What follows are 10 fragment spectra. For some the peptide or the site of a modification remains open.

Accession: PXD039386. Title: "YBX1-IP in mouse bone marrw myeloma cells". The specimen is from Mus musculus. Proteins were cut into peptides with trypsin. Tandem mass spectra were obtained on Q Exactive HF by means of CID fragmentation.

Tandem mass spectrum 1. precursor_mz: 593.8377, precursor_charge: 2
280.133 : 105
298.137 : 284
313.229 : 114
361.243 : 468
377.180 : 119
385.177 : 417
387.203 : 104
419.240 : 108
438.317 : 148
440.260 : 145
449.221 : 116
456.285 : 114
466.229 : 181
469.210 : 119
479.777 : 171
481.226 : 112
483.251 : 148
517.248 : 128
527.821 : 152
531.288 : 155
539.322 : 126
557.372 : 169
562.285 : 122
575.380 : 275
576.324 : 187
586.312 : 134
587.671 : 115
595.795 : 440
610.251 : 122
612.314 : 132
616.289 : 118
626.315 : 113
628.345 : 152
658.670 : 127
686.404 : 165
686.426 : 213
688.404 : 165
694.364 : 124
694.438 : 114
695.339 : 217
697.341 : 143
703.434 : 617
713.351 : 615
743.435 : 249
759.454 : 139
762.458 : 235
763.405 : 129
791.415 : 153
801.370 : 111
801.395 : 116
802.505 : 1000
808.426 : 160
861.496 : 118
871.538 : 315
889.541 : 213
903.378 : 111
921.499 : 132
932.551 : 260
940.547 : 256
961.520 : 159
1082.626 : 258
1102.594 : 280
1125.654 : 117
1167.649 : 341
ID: DLS(-18.01)SVQTLLTK
Estimated probability: 75%
Competing matches: D(-18.01)LSSVQTLLTK [5%]; DLSS(-18.01)VQTLLTK [5%]
Protein's organism: Mus musculus; Precursor neutral mass: 1185.661 Da
Identified fragments for the leading candidate: b3-H2O = 280.133, b3 = 298.137, y3 = 361.243, b4 = 385.177, QTLL internal = 456.285, b5-H2O = 466.229, y9²⁺ = 479.777, y10-NH3²⁺ = 527.821, y5-H2O = 557.372, y5 = 575.380, y6-NH3 = 686.404, b7-H2O = 695.339, y6 = 703.434, b7 = 713.351, y7 = 802.505, b8-H2O = 808.426, y8-H2O = 871.538, y8 = 889.541, b9-H2O = 921.499, y9-H2O = 940.547

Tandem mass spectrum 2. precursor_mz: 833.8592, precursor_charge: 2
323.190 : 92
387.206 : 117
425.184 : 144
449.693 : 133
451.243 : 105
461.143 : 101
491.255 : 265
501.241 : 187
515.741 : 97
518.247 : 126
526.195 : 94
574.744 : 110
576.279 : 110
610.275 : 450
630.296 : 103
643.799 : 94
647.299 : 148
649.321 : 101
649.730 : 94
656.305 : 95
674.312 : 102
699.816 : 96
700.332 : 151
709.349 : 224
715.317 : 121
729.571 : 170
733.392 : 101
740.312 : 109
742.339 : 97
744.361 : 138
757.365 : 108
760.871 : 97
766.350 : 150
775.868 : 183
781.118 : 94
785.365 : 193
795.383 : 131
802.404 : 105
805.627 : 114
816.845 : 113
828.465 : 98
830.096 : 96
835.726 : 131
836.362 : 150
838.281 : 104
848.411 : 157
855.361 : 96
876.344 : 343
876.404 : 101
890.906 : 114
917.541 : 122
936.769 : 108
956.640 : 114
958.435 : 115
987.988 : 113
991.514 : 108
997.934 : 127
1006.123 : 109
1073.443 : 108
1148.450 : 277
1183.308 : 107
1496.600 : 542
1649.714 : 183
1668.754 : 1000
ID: GLSGGFGSQS(+79.97)VC(+57.02)GAFR
Estimated probability: 85%
Precursor error: +4.1 ppm; Backbone bonds with an ion: 6 of 15; Precursor neutral mass: 1665.704 Da
Identified fragments: b6-H2O = 501.241, b7 = 576.279, y5 = 610.275, y13-H3PO4²⁺ = 656.305, y14-H3PO4²⁺ = 699.816, y6 = 709.349, y7 = 876.344, y9-H2O = 1073.443, y10 = 1148.450, y14 = 1496.600

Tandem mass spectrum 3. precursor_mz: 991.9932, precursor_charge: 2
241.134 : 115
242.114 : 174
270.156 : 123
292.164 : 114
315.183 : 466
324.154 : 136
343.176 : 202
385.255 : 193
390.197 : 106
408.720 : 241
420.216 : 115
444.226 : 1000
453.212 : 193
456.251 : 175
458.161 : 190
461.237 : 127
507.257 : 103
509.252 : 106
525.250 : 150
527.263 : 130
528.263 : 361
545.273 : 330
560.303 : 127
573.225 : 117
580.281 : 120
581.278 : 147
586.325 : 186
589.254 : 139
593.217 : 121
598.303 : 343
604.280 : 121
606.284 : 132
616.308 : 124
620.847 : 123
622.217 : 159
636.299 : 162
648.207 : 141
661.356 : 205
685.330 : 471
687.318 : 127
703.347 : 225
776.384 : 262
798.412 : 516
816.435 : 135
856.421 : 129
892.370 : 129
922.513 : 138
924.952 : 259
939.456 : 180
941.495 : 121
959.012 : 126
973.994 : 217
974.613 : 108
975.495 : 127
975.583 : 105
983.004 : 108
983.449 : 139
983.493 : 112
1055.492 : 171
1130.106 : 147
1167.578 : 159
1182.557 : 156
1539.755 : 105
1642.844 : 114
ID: (+57.02)-WVTTASLLDYDTVAGADK
Estimated probability: 75%
Precursor neutral mass: 1981.972 Da
Identified fragments: a2 = 315.183, b2 = 343.176, y4 = 390.197, b3 = 444.226, y5 = 461.237, b4-H2O = 527.263, b4 = 545.273, y6 = 560.303, b5-H2O = 598.303, b5 = 616.308, y7 = 661.356, b6-H2O = 685.330, b6 = 703.347, y8 = 776.384, b7-H2O = 798.412, b7 = 816.435, y9 = 939.456, precursor-NH3²⁺ = 983.493, y15 = 1539.755

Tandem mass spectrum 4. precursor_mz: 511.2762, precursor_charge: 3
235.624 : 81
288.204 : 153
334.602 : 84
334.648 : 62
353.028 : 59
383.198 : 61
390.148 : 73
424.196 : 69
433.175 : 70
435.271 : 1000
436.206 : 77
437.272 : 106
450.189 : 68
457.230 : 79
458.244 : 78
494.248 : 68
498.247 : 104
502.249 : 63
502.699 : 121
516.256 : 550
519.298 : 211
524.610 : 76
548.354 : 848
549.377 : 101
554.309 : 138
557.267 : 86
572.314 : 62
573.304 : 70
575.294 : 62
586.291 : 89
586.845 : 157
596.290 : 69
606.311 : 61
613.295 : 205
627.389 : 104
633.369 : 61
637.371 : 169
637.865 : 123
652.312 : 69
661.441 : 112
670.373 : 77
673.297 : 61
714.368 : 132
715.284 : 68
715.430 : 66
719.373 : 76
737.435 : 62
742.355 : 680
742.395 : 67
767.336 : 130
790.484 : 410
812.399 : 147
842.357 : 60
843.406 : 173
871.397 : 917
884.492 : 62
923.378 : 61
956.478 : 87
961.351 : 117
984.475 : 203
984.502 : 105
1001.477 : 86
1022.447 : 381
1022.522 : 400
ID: (-18.01)-EFTRPEEIIFLR
Estimated probability: 70%
Precursor neutral mass: 1530.807 Da
Identified fragments: y2 = 288.204, y3 = 435.271, b7²⁺ = 436.206, b4-H2O = 498.247, b4 = 516.256, y4 = 548.354, y9²⁺ = 586.845, b5-NH3 = 596.290, y10²⁺ = 637.371, y5 = 661.441, b6 = 742.355, y6 = 790.484, a7 = 843.406, b7 = 871.397, b8 = 984.475

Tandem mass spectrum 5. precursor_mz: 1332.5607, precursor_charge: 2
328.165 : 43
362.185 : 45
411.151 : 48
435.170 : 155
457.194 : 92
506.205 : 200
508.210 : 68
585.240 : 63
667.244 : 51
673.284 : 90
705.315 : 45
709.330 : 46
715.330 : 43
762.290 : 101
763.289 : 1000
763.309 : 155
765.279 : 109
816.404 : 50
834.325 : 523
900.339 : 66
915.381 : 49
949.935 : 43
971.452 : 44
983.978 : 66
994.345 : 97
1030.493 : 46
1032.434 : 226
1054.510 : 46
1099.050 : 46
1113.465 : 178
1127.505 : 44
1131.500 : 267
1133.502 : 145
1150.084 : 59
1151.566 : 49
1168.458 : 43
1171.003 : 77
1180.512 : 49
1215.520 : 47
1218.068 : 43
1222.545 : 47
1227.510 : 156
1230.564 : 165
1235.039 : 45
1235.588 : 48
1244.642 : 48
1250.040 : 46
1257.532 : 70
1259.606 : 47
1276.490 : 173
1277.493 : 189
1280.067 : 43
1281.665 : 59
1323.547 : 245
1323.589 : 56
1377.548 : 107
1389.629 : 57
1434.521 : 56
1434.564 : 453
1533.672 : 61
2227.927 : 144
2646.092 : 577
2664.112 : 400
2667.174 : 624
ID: VC(+57.02)SAPC(+57.02)SGNVVVGTPNAC(+57.02)APC(+57.02)AGAGAC(+57.02)
Estimated probability: 90%
Precursor error: +1.9 ppm; Backbone bonds with an ion: 11 of 26; Protein's organism: Mus musculus; Precursor neutral mass: 2663.107 Da
Identified fragments: y5 = 435.170, y6 = 506.205, b7 = 762.290, y8 = 763.289, y9 = 834.325, y10 = 994.345, b10 = 1032.434, b11 = 1131.500, b12 = 1230.564, y13 = 1276.490, y13 iso1 = 1277.493, precursor-H2O²⁺ = 1323.547, y14 = 1377.548, y15 = 1434.564, precursor = 2664.112

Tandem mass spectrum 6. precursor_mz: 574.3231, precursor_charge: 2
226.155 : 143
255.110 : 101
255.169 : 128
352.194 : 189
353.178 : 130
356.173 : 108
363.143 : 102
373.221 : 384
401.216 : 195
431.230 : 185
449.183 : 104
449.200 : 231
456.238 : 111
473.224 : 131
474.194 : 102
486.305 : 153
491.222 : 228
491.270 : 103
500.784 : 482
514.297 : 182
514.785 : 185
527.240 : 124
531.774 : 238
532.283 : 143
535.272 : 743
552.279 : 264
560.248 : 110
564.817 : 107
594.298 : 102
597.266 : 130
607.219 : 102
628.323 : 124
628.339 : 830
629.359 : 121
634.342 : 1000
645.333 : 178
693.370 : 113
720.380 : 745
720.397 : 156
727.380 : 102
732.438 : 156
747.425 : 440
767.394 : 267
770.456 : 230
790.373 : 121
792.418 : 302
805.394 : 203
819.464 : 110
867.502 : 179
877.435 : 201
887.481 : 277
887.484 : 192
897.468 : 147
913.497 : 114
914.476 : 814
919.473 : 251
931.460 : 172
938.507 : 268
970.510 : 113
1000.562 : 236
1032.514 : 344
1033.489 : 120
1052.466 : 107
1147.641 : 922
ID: FLS(-18.01)AIVSSVDK
Estimated probability: 85%
Precursor error: +2.8 ppm; Backbone bonds with an ion: 5 of 10; Protein's organism: Mus musculus; Precursor neutral mass: 1146.632 Da
Identified fragments: a4 = 373.221, b4 = 401.216, a5 = 486.305, y10²⁺ = 500.784, b5 = 514.297, y5 = 535.272, y6 = 634.342, y7 = 747.425, y9 = 887.484, y10 = 1000.562

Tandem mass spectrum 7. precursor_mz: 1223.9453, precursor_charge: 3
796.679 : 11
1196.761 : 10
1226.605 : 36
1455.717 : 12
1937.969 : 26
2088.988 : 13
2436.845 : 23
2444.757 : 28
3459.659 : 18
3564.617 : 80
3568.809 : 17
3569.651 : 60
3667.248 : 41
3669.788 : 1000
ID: GSHIPESPLQFYVNYPN(+0.98)SGSVSAYGPGLVYGVANK
Estimated probability: 20%
Competing matches: GSHIPESPLQFYVNYPNSGSVSAYGPGLVYGVANK at M+1 [15%]; GSHIPESPLQFYVNYPNSGSVSAYGPGLVYGVAN(+0.98)K [10%]
Precursor neutral mass: 3668.814 Da
Identified fragments for the leading candidate: b13 = 1455.717, y20 = 1937.969, b19 = 2088.988, precursor = 3669.788

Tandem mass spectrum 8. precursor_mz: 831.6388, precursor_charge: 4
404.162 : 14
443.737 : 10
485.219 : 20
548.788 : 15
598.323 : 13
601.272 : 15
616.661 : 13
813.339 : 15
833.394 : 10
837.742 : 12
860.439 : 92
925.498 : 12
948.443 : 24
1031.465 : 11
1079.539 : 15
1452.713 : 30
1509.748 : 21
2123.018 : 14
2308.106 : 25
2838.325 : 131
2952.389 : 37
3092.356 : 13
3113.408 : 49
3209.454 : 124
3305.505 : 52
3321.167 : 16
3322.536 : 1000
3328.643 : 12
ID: LPC(+57.02)NPC(+57.02)ATTNAC(+57.02)DKPIGPC(+57.02)VPNPC(+57.02)VTRPR at M+1
Estimated probability: 85%
Backbone bonds with an ion: 12 of 28; Protein's organism: Mus musculus; Precursor neutral mass: 3322.526 Da (M+1 peak)
Identified fragments: C(+57.02)DK internal = 404.162, b4 = 485.219, y9²⁺ = 548.788, y10²⁺ = 598.323, y16³⁺ = 616.661, b7 = 813.339, y15²⁺ = 860.439, y9-NH3 = 1079.539, y12 = 1452.713, y13 = 1509.748, y18 = 2123.018, y20 = 2308.106, y25 = 2838.325, y26 = 2952.389, y28 = 3209.454, precursor = 3322.536

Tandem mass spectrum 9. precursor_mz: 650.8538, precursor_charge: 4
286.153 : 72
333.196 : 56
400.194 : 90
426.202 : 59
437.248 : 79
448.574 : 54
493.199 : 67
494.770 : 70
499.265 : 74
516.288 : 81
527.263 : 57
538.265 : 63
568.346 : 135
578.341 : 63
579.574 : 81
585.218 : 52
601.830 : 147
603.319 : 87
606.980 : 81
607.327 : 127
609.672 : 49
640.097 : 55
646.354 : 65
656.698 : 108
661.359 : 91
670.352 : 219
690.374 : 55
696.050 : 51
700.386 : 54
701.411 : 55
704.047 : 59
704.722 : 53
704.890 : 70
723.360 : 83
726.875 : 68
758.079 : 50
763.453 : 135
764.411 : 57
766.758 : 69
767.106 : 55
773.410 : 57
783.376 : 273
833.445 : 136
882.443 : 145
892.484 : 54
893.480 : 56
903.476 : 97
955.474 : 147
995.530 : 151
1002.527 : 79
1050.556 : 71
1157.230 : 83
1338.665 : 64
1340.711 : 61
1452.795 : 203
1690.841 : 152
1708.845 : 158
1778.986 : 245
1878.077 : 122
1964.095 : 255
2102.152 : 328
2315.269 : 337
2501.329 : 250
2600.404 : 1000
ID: VWNVHSVLNVLHSLVDK(+57.02)SNINR
Estimated probability: 55%
Competing matches: VWNVHSVLNVLHSLVD(+57.02)KSNINR [20%]
Precursor neutral mass: 2599.386 Da
Identified fragments for the leading candidate: b2 = 286.153, b3 = 400.194, HSVL internal = 437.248, b4 = 499.265, y4 = 516.288, y10²⁺ = 601.830, y5 = 603.319, precursor-H2O⁴⁺ = 646.354, y11-H2O²⁺ = 661.359, y11²⁺ = 670.352, b6 = 723.360, y14²⁺ = 833.445, y7 = 903.476, y8 = 1002.527, y12 = 1452.795, y15 = 1778.986, y16 = 1878.077, y18 = 2102.152, y20 = 2315.269, y21 = 2501.329, precursor = 2600.404

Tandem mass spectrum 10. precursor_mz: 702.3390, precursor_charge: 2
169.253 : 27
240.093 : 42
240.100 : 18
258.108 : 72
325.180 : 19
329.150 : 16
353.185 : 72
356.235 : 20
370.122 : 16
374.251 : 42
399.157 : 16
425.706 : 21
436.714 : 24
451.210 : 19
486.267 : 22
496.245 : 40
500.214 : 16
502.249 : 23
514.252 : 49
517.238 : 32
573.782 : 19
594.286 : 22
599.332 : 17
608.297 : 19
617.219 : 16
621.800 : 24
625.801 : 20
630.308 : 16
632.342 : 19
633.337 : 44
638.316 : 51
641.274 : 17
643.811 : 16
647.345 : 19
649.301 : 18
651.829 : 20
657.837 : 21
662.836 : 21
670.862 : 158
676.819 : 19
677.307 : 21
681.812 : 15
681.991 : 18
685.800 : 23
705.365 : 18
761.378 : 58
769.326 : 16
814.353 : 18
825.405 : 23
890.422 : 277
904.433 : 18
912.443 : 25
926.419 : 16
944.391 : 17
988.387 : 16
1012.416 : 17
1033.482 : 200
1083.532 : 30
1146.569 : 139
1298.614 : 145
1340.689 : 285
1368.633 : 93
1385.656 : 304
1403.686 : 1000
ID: EQLE(+14.02)EEEEAKR
Estimated probability: 90%
Precursor error: +4.2 ppm; Backbone bonds with an ion: 6 of 10; Protein's organism: Mus musculus; Precursor neutral mass: 1402.663 Da
Identified fragments: b2-H2O = 240.100, b2 = 258.108, b3-H2O = 353.185, y3 = 374.251, y7-H2O²⁺ = 436.714, y4-NH3 = 486.267, b4-H2O = 496.245, b4 = 514.252, y8²⁺ = 517.238, y9²⁺ = 573.782, y5 = 632.342, y6 = 761.378, y7 = 890.422, b8-H2O = 1012.416, y8 = 1033.482, y9 = 1146.569